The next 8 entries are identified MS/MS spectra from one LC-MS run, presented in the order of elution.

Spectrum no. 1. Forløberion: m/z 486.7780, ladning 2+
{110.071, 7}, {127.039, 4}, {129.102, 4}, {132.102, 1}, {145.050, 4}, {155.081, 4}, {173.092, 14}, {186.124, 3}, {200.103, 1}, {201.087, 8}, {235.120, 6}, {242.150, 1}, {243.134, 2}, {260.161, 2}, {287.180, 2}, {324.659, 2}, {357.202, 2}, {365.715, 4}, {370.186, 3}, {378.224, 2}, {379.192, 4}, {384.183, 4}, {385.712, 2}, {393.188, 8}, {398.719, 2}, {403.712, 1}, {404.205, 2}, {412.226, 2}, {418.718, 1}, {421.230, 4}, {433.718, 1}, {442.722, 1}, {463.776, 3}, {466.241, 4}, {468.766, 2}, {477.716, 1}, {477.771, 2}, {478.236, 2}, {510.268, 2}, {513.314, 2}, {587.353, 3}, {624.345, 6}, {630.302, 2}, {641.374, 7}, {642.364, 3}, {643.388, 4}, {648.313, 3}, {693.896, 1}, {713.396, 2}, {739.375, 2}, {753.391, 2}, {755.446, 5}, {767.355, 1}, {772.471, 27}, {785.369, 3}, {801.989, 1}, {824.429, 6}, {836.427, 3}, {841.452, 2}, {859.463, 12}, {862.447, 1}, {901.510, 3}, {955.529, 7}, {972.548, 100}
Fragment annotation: 132.102 -> y1 +I; 260.161 -> y2 +Q; 587.353 -> y5 +KQA; 772.471 -> y7 +GK; 901.510 -> y8 +E; 201.087 -> b2 +AE; 642.364 -> b6; 713.396 -> b7 +A; 357.202 -> b7++; 841.452 -> b8 +Q; 421.230 -> b8++; 242.150 -> y2-H2O; 243.134 -> y2-NH3; 755.446 -> y7-NH3; 378.224 -> y7-NH3++; 624.345 -> b6-H2O; 824.429 -> b8-NH3; 412.226 -> b8-H2O++; 173.092 -> a2; 477.771 -> precursor-H2O++; 972.548 -> precursor
Likeliest peptide: AEGKKQAQI, probability 0.99
Precursor error: +1.5 ppm
Precursor neutral mass: 971.541 Da
Order taken from the database: G3-K4, K5-Q6
Looks chimeric with: HPTQPSHVA (2+), giving 235.120 -> b2; 510.268 -> y5; 648.313 -> b6; 739.375 -> y7; 785.369 -> b7; 836.427 -> y8

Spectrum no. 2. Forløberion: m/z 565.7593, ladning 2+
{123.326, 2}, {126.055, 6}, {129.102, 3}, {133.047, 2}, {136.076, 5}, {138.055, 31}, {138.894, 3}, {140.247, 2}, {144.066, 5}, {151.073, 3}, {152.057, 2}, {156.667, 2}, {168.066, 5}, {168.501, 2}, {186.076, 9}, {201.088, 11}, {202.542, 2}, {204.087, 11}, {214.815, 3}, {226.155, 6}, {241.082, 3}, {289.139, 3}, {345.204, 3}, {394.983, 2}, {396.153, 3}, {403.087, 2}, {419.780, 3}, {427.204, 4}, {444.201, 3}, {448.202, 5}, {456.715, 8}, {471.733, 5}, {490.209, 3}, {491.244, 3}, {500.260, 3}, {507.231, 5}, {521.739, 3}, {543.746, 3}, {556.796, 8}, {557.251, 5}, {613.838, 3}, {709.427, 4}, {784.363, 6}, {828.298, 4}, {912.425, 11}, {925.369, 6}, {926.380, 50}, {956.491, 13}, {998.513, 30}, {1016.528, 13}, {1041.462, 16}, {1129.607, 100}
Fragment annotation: 226.155 -> b2 +KP; 784.363 -> b6; 912.425 -> b7 +Q; 456.715 -> b7++; 1041.462 -> b8 +E; 201.088 -> y2-H2O; 345.204 -> b3-H2O; 448.202 -> b7-NH3++; 557.251 -> precursor-NH3++; 136.076 -> Y immonium
Likeliest peptide: KPHEEYQEA, probability 0.90
Precursor error: +0.0 ppm
Precursor neutral mass: 1129.504 Da
Order taken from the database: K1-P2, H3-Y6

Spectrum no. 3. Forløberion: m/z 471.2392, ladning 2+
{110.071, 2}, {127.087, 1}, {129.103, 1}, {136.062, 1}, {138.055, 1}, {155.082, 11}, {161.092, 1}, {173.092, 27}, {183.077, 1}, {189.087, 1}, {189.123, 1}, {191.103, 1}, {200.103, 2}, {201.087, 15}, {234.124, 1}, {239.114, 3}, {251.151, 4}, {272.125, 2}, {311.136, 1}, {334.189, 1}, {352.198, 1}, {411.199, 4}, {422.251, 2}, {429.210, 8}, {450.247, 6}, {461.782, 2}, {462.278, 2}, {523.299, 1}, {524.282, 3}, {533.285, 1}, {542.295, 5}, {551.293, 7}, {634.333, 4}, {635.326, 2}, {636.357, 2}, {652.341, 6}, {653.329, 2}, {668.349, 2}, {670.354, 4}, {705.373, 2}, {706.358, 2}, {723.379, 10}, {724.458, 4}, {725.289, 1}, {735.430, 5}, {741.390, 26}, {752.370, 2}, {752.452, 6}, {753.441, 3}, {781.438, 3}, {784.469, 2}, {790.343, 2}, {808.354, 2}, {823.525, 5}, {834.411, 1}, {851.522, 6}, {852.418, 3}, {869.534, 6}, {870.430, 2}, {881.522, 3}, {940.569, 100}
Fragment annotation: 191.103 -> y2 +TA; 429.210 -> y4 +HT; 542.295 -> y5 +L; 670.354 -> y6 +Q; 741.390 -> y7 +A; 870.430 -> y8 +E; 201.087 -> b2 +AE; 272.125 -> b3 +A; 852.418 -> b8; 411.199 -> y4-H2O; 524.282 -> y5-H2O; 652.341 -> y6-H2O; 653.329 -> y6-NH3; 723.379 -> y7-H2O; 183.077 -> b2-H2O; 834.411 -> b8-H2O; 173.092 -> a2; 334.189 -> internal LHT-H2O; 352.198 -> internal LHT; 450.247 -> internal AQLH; 110.071 -> H immonium
Likeliest peptide: AEAQLHTTA, probability 0.99
Precursor error: +2.6 ppm
Precursor neutral mass: 940.464 Da
Order taken from the database: H6-T7

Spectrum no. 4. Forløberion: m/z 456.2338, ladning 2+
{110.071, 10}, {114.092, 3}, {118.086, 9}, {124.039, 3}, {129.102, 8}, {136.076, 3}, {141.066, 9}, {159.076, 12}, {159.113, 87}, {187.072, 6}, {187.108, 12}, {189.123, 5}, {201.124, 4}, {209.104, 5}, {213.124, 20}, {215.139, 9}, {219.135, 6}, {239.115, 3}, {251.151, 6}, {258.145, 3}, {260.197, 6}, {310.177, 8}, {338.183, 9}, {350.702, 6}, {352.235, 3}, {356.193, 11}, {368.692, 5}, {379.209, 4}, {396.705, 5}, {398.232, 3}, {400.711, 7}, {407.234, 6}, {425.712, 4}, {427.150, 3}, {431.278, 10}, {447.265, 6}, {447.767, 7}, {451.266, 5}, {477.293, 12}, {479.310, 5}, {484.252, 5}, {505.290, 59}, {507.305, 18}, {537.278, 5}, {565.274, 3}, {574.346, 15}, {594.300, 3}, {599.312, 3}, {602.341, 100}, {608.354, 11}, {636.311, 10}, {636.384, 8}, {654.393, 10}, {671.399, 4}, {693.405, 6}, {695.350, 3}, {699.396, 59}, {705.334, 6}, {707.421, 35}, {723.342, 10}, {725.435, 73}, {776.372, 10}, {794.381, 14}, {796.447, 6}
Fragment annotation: 118.086 -> y1 +V; 189.123 -> y2 +A; 484.252 -> y5 +HAS; 187.072 -> b2 +GE; 565.274 -> b5 +LQH; 636.311 -> b6 +A; 723.342 -> b7 +S; 794.381 -> b8 +A; 258.145 -> y3-H2O; 594.300 -> y6-H2O; 705.334 -> b7-H2O; 776.372 -> b8-H2O; 159.076 -> a2; 537.278 -> a5; 695.350 -> a7; 110.071 -> H immonium
Likeliest peptide: GELQHASAV, probability 0.90
Precursor error: +2.4 ppm
Precursor neutral mass: 910.453 Da
Order taken from the database: G1-E2, L3-Q4
Looks chimeric with: SVAGKIHTV (2+), giving 187.108 -> b2; 219.135 -> y2; 356.193 -> y3; 654.393 -> y6; 693.405 -> b7; 725.435 -> y7

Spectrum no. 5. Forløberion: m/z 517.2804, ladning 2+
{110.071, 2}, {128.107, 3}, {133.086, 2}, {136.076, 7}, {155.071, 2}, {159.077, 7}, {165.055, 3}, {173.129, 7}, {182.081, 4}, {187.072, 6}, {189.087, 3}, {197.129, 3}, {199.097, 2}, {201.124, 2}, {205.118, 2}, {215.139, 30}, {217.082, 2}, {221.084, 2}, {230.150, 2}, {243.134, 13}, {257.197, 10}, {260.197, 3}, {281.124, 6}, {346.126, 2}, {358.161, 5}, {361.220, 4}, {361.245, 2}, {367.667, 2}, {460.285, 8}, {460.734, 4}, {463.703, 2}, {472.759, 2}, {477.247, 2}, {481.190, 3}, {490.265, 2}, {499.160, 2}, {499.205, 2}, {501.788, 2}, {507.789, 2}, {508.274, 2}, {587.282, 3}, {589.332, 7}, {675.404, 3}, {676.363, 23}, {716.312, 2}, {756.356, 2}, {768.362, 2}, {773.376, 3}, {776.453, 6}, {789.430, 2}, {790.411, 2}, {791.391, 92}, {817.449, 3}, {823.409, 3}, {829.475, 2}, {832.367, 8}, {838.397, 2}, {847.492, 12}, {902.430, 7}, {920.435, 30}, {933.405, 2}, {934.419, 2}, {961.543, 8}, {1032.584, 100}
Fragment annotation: 260.197 -> y2 +KI; 361.245 -> y3 +T; 675.404 -> y6 +NTV; 776.453 -> y7 +T; 847.492 -> y8 +A; 187.072 -> b2 +GE; 829.475 -> y8-H2O; 756.356 -> b8-H2O; 159.077 -> a2; 508.274 -> precursor-H2O++
Likeliest peptide: GEATNTVTKI, probability 0.90
Precursor error: +1.1 ppm
Precursor neutral mass: 1032.546 Da
Order taken from the database: G1-E2, N5-V7, K9-I10
Looks chimeric with: LEDSEVRSV (2+), giving 205.118 -> y2; 243.134 -> b2; 358.161 -> b3; 361.220 -> y3; 589.332 -> y5; 676.363 -> y6; 791.391 -> y7; 920.435 -> y8

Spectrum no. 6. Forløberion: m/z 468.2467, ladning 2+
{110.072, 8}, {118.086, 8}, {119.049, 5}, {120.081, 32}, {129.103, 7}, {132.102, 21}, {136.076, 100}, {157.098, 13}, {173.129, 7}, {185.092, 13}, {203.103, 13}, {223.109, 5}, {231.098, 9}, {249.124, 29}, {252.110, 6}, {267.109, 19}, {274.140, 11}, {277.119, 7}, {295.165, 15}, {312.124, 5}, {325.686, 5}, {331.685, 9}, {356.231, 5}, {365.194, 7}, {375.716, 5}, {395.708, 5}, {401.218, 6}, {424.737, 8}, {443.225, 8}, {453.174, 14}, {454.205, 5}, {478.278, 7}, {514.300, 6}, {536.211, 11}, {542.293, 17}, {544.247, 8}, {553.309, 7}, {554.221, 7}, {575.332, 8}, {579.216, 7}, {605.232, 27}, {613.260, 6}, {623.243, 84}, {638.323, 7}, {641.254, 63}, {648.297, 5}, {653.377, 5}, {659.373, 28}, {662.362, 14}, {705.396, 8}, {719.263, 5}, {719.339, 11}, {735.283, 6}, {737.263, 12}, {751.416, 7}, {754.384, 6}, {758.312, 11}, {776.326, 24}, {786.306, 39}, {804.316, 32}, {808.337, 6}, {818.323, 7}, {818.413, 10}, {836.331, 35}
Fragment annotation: 118.086 -> y1 +V; 659.373 -> y7; 277.119 -> b2 +FE; 648.297 -> b6; 719.339 -> b7 +A; 818.413 -> b8 +V; 249.124 -> a2; 120.081 -> F immonium
Likeliest peptide: FEGEKGAVV, probability 0.90
Precursor error: +3.0 ppm
Precursor neutral mass: 934.479 Da
Order taken from the database: F1-E2, G3-G6
Looks chimeric with: SPLLHNPSA (2+), giving 185.092 -> b2; 274.140 -> y3; 638.323 -> y6; 662.362 -> b6; 751.416 -> y7

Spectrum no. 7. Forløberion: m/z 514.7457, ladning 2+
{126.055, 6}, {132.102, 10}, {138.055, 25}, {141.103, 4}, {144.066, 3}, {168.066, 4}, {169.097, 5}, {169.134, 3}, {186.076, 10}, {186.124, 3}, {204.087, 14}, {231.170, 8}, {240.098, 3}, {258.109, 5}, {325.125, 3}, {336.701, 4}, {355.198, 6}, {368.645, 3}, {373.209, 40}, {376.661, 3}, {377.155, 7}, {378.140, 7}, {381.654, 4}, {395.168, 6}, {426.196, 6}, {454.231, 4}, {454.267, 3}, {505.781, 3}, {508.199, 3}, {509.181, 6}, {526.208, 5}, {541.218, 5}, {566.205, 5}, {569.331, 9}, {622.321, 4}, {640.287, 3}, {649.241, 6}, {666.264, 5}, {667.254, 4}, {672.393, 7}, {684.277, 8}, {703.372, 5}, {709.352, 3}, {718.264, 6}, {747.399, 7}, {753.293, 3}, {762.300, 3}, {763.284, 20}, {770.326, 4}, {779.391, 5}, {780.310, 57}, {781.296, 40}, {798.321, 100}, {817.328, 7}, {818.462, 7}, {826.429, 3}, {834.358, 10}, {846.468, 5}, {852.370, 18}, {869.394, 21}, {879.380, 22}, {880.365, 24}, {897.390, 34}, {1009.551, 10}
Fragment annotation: 132.102 -> y1 +I; 231.170 -> y2 +V; 258.109 -> b2 +QE; 395.168 -> b3 +H; 526.208 -> b4 +M; 684.277 -> b6 +GT; 798.321 -> b7 +N; 897.390 -> b8 +V; 240.098 -> b2-H2O; 377.155 -> b3-H2O; 378.140 -> b3-NH3; 508.199 -> b4-H2O; 509.181 -> b4-NH3; 566.205 -> b5-NH3; 666.264 -> b6-H2O; 667.254 -> b6-NH3; 780.310 -> b7-H2O; 781.296 -> b7-NH3; 879.380 -> b8-H2O; 880.365 -> b8-NH3; 770.326 -> a7; 869.394 -> a8
Likeliest peptide: QEHMGTNVI, probability 0.99
Precursor error: +1.1 ppm
Precursor neutral mass: 1027.477 Da
Order taken from the database: Q1-E2, G5-T6

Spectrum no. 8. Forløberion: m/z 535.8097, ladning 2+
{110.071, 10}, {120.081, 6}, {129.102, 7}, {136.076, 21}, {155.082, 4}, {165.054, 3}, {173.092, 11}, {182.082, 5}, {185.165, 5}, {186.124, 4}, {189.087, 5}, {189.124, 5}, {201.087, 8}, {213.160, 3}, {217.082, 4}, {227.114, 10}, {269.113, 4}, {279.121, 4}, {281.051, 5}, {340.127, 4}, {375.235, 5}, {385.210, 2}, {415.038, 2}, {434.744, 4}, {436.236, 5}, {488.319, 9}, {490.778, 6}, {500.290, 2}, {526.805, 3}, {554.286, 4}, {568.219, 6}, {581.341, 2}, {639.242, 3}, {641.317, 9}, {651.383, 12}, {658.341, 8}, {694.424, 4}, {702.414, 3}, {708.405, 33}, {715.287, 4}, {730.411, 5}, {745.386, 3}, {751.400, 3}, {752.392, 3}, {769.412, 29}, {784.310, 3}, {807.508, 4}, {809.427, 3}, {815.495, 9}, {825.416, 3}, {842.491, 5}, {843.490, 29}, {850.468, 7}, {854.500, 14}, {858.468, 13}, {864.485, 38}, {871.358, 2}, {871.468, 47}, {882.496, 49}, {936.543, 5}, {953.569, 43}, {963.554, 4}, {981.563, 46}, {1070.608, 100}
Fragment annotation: 189.124 -> y2 +VA; 554.286 -> b4; 641.317 -> b5 +S; 769.412 -> b6 +K; 385.210 -> b6++; 882.496 -> b7 +L; 981.563 -> b8 +V; 751.400 -> b6-H2O; 752.392 -> b6-NH3; 864.485 -> b7-H2O; 963.554 -> b8-H2O; 854.500 -> a7; 953.569 -> a8; 526.805 -> precursor-H2O++; 1070.608 -> precursor
Likeliest peptide: RPNWSKLVA, probability 0.99
Precursor error: +1.5 ppm
Precursor neutral mass: 1069.605 Da
Order taken from the database: R1-W4

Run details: The sample was taken from Homo sapiens. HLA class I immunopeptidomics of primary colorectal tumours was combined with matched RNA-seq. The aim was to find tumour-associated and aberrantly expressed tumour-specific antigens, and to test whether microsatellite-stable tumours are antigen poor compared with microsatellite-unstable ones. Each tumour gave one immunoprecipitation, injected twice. Recorded for this sample: material: primary tumor tissue (large intestine); clinical group: mucinous adenocarcinoma; extract: HLA class I peptides (W6/32 immunoprecipitation). A protease was not used on the sample before the peptides were measured. Instrument | Orbitrap Ascend.